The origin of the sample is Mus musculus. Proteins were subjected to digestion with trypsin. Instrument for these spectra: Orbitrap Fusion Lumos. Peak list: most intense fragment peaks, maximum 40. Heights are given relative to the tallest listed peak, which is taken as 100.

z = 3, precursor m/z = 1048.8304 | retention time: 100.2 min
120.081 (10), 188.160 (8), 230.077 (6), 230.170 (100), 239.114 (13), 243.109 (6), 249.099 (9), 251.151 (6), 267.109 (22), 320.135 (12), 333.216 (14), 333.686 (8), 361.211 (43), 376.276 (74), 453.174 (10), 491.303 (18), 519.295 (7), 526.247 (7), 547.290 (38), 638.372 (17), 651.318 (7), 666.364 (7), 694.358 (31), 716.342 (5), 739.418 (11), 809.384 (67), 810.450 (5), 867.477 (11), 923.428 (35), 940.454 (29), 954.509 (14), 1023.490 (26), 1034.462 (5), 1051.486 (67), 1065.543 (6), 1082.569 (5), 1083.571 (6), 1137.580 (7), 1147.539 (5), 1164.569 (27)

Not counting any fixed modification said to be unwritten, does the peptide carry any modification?
Yes (a TMT 6/10/11-plex tag on the N-terminus and a TMT 6/10/11-plex tag on K23).

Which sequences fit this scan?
{"(+229.16)-MWFDNQIHEADTTEDQSGATFDK(+229.16)": "confident"}

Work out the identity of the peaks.
imm(F) = 120.08, DN internal = 230.08, intact tag = 230.17, HE-CO internal = 239.11, NQ internal = 243.11, HE-H2O internal = 249.10, IH internal = 251.15, HE internal = 267.11, a1 = 333.22, b1 = 361.21, y1 = 376.28, HEAD internal = 453.17, y2 = 491.30, a2 = 519.30, b2 = 547.29, y3 = 638.37, b8^2+ = 651.32, a3 = 666.36, b3 = 694.36, y4 = 739.42, b4 = 809.38, y5 = 810.45, y6 = 867.48, b5 = 923.43, y7 = 954.51, a6 = 1023.49, b6-NH3 = 1034.46, b6 = 1051.49, y8-NH3 = 1065.54, y8 = 1082.57, y8 M+1 = 1083.57, b7-NH3 = 1147.54, b7 = 1164.57

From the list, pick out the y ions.
y1, y2, y3, y4, y5, y6, y7 and y8.

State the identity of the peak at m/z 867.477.
m/z 867.477 is y6: the last 6 residues (GATFDK), charge 1+.

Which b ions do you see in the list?
b1, b2, b3, b4, b5, b6, b7 and b8.